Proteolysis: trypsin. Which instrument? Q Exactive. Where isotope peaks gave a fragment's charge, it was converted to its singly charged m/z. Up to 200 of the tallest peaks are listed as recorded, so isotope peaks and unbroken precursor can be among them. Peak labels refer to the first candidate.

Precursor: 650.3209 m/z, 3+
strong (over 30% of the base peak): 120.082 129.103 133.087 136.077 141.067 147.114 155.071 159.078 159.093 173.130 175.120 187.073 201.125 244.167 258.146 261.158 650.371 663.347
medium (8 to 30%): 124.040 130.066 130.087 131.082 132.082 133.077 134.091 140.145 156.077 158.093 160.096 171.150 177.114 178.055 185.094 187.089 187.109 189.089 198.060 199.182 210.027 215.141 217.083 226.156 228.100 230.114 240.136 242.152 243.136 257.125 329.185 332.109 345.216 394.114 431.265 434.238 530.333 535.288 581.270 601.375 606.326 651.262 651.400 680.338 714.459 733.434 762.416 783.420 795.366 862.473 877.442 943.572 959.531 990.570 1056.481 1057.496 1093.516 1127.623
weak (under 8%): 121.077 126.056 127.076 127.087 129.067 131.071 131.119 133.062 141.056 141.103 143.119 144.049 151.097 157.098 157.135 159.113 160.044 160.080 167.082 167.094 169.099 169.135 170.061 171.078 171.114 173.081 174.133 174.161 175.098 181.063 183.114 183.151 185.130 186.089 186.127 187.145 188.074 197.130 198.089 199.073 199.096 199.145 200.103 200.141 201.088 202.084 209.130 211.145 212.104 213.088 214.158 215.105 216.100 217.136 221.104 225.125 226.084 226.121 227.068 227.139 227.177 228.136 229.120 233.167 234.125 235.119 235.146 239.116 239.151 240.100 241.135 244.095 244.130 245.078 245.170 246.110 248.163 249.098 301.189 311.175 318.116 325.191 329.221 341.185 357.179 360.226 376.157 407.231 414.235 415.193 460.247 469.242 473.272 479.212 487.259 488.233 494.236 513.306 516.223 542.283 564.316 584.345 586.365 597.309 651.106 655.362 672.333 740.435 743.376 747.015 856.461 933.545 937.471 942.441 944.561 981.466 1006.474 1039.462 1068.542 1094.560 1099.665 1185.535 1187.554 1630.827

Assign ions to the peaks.
175.120 y1+, 434.238 y4+, 535.288 y5+, 606.326 y6+, 663.347 y7+, 762.416 y8+, 877.442 y9+, 1093.516 y11+, 159.078 b2+, 246.110 b3+, 487.259 b5+, 743.376 b7+, 856.461 b8+, 1187.554 b11+, 158.093 y1-NH3+, 141.067 b2-H2O+, 228.100 b3-H2O+, 341.185 b4-H2O+, 469.242 b5-H2O+, 597.309 b6-H2O+, 131.082 a2+, 212.104 internal GAT-H2O, 228.136 internal VGA, 230.114 internal GAT, 311.175 internal SLQ-H2O, 329.185 internal SLQ, 332.109 internal SED

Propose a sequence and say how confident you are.
SASLQQQISEDVGATTSAR
P(correct): 99%

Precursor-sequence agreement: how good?
A theoretical m/z of 650.3239 puts the error at -4.6 ppm.

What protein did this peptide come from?
Keratin, type I cytoskeletal 25 (KRT25, Q7Z3Z0), residues 278 to 296.